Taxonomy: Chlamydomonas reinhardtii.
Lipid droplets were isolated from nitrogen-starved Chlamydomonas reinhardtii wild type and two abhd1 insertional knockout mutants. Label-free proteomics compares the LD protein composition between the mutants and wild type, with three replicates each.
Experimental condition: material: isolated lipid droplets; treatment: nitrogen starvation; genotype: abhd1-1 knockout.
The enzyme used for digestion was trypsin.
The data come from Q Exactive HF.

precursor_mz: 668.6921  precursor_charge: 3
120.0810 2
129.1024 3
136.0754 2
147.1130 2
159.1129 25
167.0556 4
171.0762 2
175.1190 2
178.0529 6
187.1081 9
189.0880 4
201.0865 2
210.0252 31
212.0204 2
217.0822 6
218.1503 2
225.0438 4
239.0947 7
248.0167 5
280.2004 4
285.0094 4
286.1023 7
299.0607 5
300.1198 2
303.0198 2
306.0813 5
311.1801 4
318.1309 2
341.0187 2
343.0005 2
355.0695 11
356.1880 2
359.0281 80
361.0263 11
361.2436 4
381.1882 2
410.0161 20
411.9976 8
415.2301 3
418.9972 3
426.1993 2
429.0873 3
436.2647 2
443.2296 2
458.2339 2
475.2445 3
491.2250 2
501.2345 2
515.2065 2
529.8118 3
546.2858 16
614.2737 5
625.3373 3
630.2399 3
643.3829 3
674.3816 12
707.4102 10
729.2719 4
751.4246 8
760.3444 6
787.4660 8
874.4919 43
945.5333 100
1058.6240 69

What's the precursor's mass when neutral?
2003.054 Da, obtained as 3 × (m/z − 1.00728).

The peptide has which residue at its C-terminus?
K, that is, lysine.

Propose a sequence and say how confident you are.
SVSETSGANLLASLKAEQAK
Certainty: 99%

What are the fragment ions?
{"147.11": "y1", "218.15": "y2", "475.24": "y4", "546.29": "y5", "674.38": "y6", "787.47": "y7", "874.49": "y8", "945.53": "y9", "1058.62": "y10", "529.81": "y10(2+)", "643.38": "y12(2+)", "707.41": "y14(2+)", "187.11": "b2", "129.10": "y1-18", "159.11": "a2", "171.08": "internal TS-18", "189.09": "internal TS", "201.09": "internal AE", "217.08": "internal SE", "300.12": "internal SET-18", "318.13": "internal SET"}

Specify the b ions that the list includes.
b2.

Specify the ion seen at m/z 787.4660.
The signal at m/z 787.4660 corresponds to y7, namely the last 7 residues (LKAEQAK), charge 1+.